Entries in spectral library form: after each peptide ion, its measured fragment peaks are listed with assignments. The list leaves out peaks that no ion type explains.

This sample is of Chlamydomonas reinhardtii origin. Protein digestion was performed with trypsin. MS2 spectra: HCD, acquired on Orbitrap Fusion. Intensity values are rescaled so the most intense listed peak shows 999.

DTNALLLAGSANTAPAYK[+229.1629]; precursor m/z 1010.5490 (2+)
(185.128 13) = internal-AL
(186.086 25) = internal-NA
(198.086 14) = internal-TN-H2O
(216.098 42) = internal-TN
(217.082 16) = b2
(227.175 17) = internal-LL
(230.170 67) = whole tag
(287.137 58) = internal-TNA
(298.213 23) = internal-ALL
(299.172 49) = internal-NAL
(313.114 30) = b3-H2O
(331.125 112) = b3
(340.261 14) = internal-LLL
(374.167 25) = a4
(376.276 166) = y1
(384.151 34) = b4-H2O
(400.222 39) = internal-TNAL
(402.162 321) = b4
(412.256 28) = internal-NALL
(487.252 34) = a5
(497.234 37) = b5-H2O
(498.222 52) = b5-NH3
(515.247 199) = b5
(539.341 120) = y2
(600.337 21) = a6
(610.323 52) = b6-H2O
(611.305 71) = b6-NH3
(628.331 177) = b6
(707.430 999) = y4
(723.399 24) = b7-H2O
(724.389 30) = b7-NH3
(741.418 59) = b7
(778.469 258) = y5
(795.427 22) = b8-NH3
(812.448 46) = b8
(869.479 22) = b9
(879.518 127) = y6
(975.545 17) = y7-H2O
(976.530 26) = y7-NH3
(993.557 176) = y7
(1047.563 21) = y8-NH3
(1064.594 138) = y8
(1134.609 16) = y9-NH3
(1151.628 110) = y9
(1190.635 38) = y10-H2O
(1191.631 50) = y10-NH3
(1208.647 431) = y10
(1261.666 44) = y11-H2O
(1262.662 52) = y11-NH3
(1279.686 325) = y11
(1375.744 28) = y12-NH3
(1392.769 153) = y12
(1505.851 59) = y13
Probability: 99%

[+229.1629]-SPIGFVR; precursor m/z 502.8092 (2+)
(112.087 45) = imm(R-NH3)
(120.081 301) = imm(F)
(157.109 21) = y1-H2O
(158.093 127) = y1-NH3
(175.119 688) = y1
(183.150 35) = internal-PI-CO
(205.098 24) = internal-GF
(211.144 24) = internal-PI
(230.171 439) = whole tag
(257.161 197) = y2-NH3
(268.166 30) = internal-PIG
(274.188 47) = y2
(289.208 199) = a1
(317.203 476) = b1
(404.230 52) = y3-NH3
(415.234 54) = internal-PIGF
(461.252 54) = y4-NH3
(478.276 80) = y4
(493.805 188) = precursor-H2O++
(499.345 85) = a3
(527.341 154) = b3
(584.362 722) = b4
(591.368 48) = y5
(688.416 773) = y6
(703.436 310) = a5
(731.432 999) = b5
(802.506 101) = a6
(830.494 288) = b6
Probability: 99%

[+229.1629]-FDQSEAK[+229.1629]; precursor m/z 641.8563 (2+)
(230.170 999) = whole tag
(349.243 107) = a1
(376.276 441) = y1
(377.237 190) = b1
(447.312 347) = y2
(492.265 953) = b2
(576.357 133) = y3
(592.338 82) = a3
(620.326 194) = b3
(632.852 201) = precursor-H2O++
(633.355 295) = precursor-H2O++ iso1
(663.391 272) = y4
(707.358 152) = b4
(774.424 186) = y5-NH3
(791.448 632) = y5
(808.409 83) = a5
(836.404 308) = b5
(906.477 415) = y6
Probability: 99%

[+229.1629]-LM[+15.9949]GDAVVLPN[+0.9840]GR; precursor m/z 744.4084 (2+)
(158.092 21) = y1-NH3
(175.119 93) = y1
(215.115 20) = y2-NH3
(230.171 231) = whole tag
(232.141 427) = y2
(315.260 58) = a1
(343.255 59) = b1
(347.168 30) = y3
(427.197 55) = y4-NH3
(444.221 80) = y4
(598.339 82) = b4-CH4SO
(656.373 18) = y6
(662.343 45) = b4
(669.375 31) = b5-CH4SO
(712.411 999) = precursor-CH4SO++
(735.404 50) = precursor-H2O++
(768.450 88) = b6-CH4SO
(826.484 90) = y8
(832.439 65) = b6
(867.521 105) = b7-CH4SO
(931.518 72) = b7
(980.606 100) = b8-CH4SO
(998.522 39) = y10
(1044.600 74) = b8
(1081.568 70) = y11-CH4SO
(1145.565 25) = y11
(1192.681 133) = b10-CH4SO
(1256.681 74) = b10
Probability: 99%

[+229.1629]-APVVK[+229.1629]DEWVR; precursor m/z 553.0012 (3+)
(158.092 57) = y1-NH3
(159.092 109) = imm(W)
(175.119 483) = y1
(230.170 523) = whole tag
(257.161 76) = y2-NH3
(273.212 172) = a1
(301.208 396) = b1
(443.241 32) = y3-NH3
(460.268 179) = y3
(477.330 104) = b5++
(497.330 63) = b3
(531.304 34) = y6++
(534.846 695) = b6++
(547.001 65) = precursor-H2O+++
(547.336 127) = precursor-H2O+++ iso1
(572.360 43) = internal-VK[+229.1629]D
(589.311 526) = y4
(596.396 40) = b4
(599.368 678) = b7++
(678.899 999) = y9++
(692.407 564) = b8++
(741.937 403) = b9++
(768.484 70) = internal-PVVK[+229.1629]D
(897.522 37) = internal-PVVK[+229.1629]DE
(1061.597 44) = y6
Probability: 99%

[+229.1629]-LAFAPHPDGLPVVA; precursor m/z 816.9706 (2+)
(120.081 75) = imm(F)
(230.170 305) = whole tag
(268.166 100) = internal-GLP
(270.109 160) = internal-PDG
(296.196 91) = internal-PVV
(343.256 89) = b1
(383.192 110) = internal-PDGL
(385.245 231) = y4
(414.294 121) = b2
(539.798 372) = b8++
(561.362 245) = b3
(568.309 917) = b9++
(579.315 82) = internal-PDGLPV
(615.848 83) = b10-H2O++
(617.301 65) = internal-PHPDGL
(624.851 999) = b10++
(632.398 729) = b4
(673.378 217) = b11++
(722.914 447) = b12++
(729.450 120) = b5
(767.431 143) = y8
(772.451 130) = b13++
(866.508 838) = b6
(1078.589 114) = b8
(1135.609 147) = b9
(1248.711 309) = b10
Probability: 99%